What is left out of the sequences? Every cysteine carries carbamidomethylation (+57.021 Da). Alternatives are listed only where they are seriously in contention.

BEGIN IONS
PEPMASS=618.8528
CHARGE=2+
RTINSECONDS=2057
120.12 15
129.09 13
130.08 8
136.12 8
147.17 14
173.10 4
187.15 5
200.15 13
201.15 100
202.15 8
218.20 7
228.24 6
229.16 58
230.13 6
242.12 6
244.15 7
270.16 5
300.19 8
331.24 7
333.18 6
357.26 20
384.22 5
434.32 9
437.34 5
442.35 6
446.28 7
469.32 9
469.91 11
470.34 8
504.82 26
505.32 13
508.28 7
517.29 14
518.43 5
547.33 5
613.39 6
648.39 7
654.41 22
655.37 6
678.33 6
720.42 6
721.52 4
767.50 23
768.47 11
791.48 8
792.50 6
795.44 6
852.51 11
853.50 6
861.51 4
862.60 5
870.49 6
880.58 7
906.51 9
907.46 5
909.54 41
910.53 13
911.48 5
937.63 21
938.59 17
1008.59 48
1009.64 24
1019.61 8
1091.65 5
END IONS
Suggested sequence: DLAGLIHADIAK
Certainty: 99%
Modifications: none | Formula: C55H93N15O17 | Precursor error: +3.0 ppm | Share of listed intensity explained: 66% | Backbone bonds with an ion: 10 of 11 | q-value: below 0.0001 | Source protein: GTP-binding protein HSR1-related (Nmar_1534, A9A4X6) | Residues: 352-363 | Neutral mass: 1235.691 Da | Residues whose order the peaks leave open: D1-L2
Ions assigned: [(129.09, "y1-H2O"), (147.17, "y1"), (200.15, "y2-H2O"), (201.15, "a2"), (218.20, "y2"), (229.16, "b2"), (300.19, "b3"), (331.24, "y3"), (357.26, "b4"), (384.22, "y7²⁺"), (442.35, "a5"), (446.28, "y4"), (469.32, "y9²⁺"), (470.34, "b5"), (504.82, "y10²⁺"), (517.29, "y5"), (518.43, "y5 13C"), (654.41, "y6"), (655.37, "y6 13C"), (720.42, "b7"), (767.50, "y7"), (768.47, "y7 13C"), (791.48, "b8"), (862.60, "y8-H2O"), (880.58, "y8"), (906.51, "b9"), (907.46, "b9 13C"), (937.63, "y9"), (1008.59, "y10"), (1009.64, "y10 13C"), (1019.61, "b10")]

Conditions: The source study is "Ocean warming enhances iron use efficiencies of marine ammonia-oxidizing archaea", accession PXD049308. Sample from Nitrosopumilus maritimus SCM1. The sample: strain: SCM1; material: whole cells; medium: trace metal clean medium with 1 mM ammonia. Digest: trypsin. Tandem mass spectra were obtained on Orbitrap Fusion. Fragment m/z values are accurate only to about 0.5.